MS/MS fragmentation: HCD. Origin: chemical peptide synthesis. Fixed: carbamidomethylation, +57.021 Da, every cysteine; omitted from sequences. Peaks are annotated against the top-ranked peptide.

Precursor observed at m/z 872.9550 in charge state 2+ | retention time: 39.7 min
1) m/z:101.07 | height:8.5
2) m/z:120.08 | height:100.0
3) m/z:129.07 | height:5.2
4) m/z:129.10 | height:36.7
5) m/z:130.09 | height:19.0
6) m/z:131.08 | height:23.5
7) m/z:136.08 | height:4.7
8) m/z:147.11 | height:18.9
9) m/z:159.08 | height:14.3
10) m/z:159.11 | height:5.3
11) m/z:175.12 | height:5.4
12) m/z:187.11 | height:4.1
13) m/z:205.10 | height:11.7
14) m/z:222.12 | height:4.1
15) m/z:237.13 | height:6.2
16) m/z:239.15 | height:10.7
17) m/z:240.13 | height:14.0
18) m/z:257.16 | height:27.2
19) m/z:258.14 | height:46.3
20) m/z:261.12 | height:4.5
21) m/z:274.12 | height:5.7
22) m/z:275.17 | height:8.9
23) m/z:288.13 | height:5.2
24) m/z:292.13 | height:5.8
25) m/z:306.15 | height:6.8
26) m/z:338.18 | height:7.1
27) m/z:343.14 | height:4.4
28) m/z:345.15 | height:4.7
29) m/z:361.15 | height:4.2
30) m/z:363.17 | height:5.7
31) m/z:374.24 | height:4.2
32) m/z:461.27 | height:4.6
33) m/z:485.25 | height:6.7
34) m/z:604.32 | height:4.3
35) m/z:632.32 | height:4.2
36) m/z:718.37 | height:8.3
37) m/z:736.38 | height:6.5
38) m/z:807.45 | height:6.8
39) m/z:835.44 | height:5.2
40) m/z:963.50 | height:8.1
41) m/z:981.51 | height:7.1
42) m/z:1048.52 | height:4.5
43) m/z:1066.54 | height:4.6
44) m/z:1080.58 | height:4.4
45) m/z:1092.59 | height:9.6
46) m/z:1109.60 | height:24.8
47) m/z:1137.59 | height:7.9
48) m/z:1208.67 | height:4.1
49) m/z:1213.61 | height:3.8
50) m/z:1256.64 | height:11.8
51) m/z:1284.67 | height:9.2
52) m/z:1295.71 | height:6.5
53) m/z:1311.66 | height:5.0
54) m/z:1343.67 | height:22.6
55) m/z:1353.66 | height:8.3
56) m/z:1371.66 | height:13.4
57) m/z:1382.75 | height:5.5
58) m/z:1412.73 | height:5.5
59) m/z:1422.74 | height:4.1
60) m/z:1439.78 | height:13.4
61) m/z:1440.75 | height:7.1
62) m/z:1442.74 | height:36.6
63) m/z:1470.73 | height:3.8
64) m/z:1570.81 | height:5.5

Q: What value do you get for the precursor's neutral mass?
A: 1743.895 Da, i.e. (m/z − 1.00728) × 2.

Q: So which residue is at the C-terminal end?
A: Lysine, i.e. K.

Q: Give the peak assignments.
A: 147.11 [y1 +K]; 275.17 [y2 +Q]; 374.24 [y3 +V]; 461.27 [y4 +S]; 1109.60 [y9]; 1208.67 [y10 +V]; 1295.71 [y11 +S]; 1382.75 [y12 +S]; 1439.78 [y13 +G]; 159.08 [b2 +SA]; 306.15 [b3 +F]; 363.17 [b4 +G]; 1371.66 [b13]; 1470.73 [b14 +V]; 129.10 [y1-H2O]; 130.09 [y1-NH3]; 257.16 [y2-H2O]; 258.14 [y2-NH3]; 1092.59 [y9-NH3]; 1422.74 [y13-NH3]; 288.13 [b3-H2O]; 345.15 [b4-H2O]; 1353.66 [b13-H2O]; 131.08 [a2]; 1343.67 [a13]; 1442.74 [a14]; 159.11 [int. SV-CO]; 187.11 [int. SV]; 205.10 [int. FG]; 274.12 [int. FGS-H2O]; 292.13 [int. FGS]; 736.38 [int. PRTFFS]; 101.07 [imm Q]; 120.08 [imm F]

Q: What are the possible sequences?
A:
- SAFGSSVPRTFFSVQK (99%)

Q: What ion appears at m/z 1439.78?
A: What appears at m/z 1439.78 is y13, namely the last 13 residues (GSSVPRTFFSVQK), charge 1+.

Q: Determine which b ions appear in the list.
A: b2, b3, b4, b13 and b14.

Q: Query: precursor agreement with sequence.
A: The theoretical m/z is 872.9545, which gives an error of +0.6 ppm.

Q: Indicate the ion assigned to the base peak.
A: Assignment for m/z 120.08: imm F, i.e. the immonium ion of phenylalanine.